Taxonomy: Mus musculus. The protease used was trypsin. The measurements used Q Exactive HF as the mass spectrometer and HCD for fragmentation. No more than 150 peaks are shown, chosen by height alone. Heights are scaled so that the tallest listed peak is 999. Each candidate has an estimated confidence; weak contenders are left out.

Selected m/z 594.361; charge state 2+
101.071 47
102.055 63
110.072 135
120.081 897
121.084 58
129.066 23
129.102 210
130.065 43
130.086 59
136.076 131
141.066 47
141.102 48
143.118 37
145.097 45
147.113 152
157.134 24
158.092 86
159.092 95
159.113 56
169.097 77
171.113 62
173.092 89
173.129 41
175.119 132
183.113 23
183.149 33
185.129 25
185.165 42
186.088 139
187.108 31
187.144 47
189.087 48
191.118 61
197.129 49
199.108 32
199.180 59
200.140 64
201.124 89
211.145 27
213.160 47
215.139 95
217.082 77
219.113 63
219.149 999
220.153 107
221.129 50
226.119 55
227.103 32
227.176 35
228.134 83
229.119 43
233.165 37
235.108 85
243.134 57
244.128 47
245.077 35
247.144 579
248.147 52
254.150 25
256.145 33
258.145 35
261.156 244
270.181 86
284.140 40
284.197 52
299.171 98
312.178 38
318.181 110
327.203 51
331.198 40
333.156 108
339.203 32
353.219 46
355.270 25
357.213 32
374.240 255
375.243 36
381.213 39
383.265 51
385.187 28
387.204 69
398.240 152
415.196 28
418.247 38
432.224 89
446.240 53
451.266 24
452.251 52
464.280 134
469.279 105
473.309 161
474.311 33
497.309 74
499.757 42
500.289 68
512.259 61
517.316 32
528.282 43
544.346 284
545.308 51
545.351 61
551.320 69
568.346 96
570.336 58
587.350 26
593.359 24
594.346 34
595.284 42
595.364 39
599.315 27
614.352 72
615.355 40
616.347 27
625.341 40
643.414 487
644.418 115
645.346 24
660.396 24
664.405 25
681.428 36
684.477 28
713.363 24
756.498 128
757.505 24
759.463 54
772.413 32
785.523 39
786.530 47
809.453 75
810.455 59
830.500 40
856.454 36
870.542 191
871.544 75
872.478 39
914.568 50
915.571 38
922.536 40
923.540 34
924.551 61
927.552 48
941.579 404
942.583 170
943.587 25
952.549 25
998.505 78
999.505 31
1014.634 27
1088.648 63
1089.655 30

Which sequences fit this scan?
VFANIVAVLNK [confident, 99%]

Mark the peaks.
immonium F 120.081, immonium F iso1 121.084, y1-H2O 129.102, y1-NH3 130.086, int VA-CO 143.118, y1 147.113, int AN-CO 158.092, int VA 171.113, int IV-CO 185.165, int AN 186.088, int FA-CO 191.118, int NI-CO 200.140, int IV 213.160, int FA 219.113, a2 219.149, a2 iso1 220.153, int NI 228.134, y2-NH3 244.128, b2 247.144, b2 iso1 248.147, y2 261.156, int VAV 270.181, int IVA 284.197, int ANI 299.171, b3 318.181, int NIV 327.203, int FAN 333.156, y3-NH3 357.213, y3 374.240, y3 iso1 375.243, int IVAV 383.265, int ANIV 398.240, b4-NH3 415.196, b4 432.224, int FANI 446.240, y4 473.309, y4 iso1 474.311, a5 517.316, b5-NH3 528.282, y5 544.346, b5 545.308, y5 iso1 545.351, y6 643.414, y6 iso1 644.418, y7 756.498, y7 iso1 757.505, y8 870.542, y8 iso1 871.544, y9-NH3 924.551, y9 941.579, y9 iso1 942.583, y9 iso2 943.587, y10 1088.648, y10 iso1 1089.655

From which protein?
TNF receptor-associated factor 1 (Traf1, P39428), residues 189 to 199.